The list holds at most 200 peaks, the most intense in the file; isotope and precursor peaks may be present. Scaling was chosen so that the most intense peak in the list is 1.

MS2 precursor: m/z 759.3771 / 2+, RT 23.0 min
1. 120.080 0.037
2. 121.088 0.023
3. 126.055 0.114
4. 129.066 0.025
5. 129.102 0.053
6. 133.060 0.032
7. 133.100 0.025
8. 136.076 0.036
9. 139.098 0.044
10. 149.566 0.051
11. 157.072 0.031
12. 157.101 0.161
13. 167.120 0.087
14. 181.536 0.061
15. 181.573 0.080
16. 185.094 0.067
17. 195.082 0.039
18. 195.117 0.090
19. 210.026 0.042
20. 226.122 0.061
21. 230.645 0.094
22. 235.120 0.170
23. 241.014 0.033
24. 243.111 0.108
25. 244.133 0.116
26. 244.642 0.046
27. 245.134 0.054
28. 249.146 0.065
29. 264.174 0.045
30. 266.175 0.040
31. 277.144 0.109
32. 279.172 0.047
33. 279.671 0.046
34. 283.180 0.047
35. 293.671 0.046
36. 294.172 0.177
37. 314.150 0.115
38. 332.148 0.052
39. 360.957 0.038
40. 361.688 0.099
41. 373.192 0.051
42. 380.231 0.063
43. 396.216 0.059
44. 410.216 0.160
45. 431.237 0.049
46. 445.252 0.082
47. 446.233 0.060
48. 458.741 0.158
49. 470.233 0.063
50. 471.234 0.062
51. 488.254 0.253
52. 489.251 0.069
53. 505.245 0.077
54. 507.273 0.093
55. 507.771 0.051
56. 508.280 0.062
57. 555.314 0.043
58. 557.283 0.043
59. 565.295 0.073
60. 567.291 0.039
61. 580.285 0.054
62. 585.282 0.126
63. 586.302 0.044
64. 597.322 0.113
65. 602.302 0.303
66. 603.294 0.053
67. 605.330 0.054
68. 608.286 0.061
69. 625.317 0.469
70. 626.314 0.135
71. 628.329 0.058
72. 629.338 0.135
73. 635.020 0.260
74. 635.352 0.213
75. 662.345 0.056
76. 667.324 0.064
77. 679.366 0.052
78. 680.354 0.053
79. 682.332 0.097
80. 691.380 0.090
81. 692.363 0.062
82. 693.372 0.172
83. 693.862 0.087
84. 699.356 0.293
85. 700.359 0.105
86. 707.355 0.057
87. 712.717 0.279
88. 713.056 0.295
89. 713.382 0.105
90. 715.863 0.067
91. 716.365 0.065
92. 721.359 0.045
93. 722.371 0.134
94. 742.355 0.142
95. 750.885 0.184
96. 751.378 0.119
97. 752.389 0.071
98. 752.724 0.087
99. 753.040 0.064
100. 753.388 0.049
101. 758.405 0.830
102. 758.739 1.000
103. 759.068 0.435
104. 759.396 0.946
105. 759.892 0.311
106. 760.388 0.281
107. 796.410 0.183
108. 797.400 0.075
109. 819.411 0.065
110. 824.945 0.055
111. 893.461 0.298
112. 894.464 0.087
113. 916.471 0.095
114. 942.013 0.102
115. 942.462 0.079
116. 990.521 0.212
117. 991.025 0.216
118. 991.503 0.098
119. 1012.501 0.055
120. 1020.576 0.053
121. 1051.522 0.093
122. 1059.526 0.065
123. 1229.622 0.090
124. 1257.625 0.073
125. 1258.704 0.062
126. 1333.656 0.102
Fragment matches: y1 +N at 133.060 | y4 +PFQ at 505.245 | y5 +P at 602.302 | y6 +P at 699.356 | y7 +P at 796.410 | y8 +P at 893.461 | y11^2+ +HRH at 662.345 | b3 +GHH at 332.148 | b4 +R at 488.254 | b5 +H at 625.317 | b6 +P at 722.371 | b6^2+ at 361.688 | b7 +P at 819.411 | b7^2+ at 410.216 | b8 +P at 916.471 | b8^2+ at 458.741 | b9^2+ +P at 507.273 | b11^2+ +PF at 629.338 | b12^2+ +Q at 693.372 | y2-H2O at 243.111 | y5-NH3 at 585.282 | y6-NH3 at 682.332 | b5-NH3 at 608.286 | a5 at 597.322 | p-NH3^2+ at 750.885 | PFQ internal at 373.192 | imm F at 120.080 | b9^2+ M+1 at 507.771 | y6 M+1 at 700.359 | y8 M+1 at 894.464
Putative IDs:
* GHHRHPPPPPFQN | 99%
Formula: C69H96N24O16; Calculated mass: 1516.7436 Da; Error: -2.6 ppm; Share of listed intensity explained: 27%; Bond coverage: 10 of 12; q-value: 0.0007; Protein match: Proline-rich protein 4 (PRR4, Q16378); Species: Homo sapiens; Precursor neutral mass: 1516.740 Da; Residues the ladder does not order: G1-H2, P10-F11

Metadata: The biological source of the sample is Homo sapiens. Peptides analyzed as is, no protease digest. Mass spectrometer: Orbitrap Eclipse. Fragmentation method: HCD.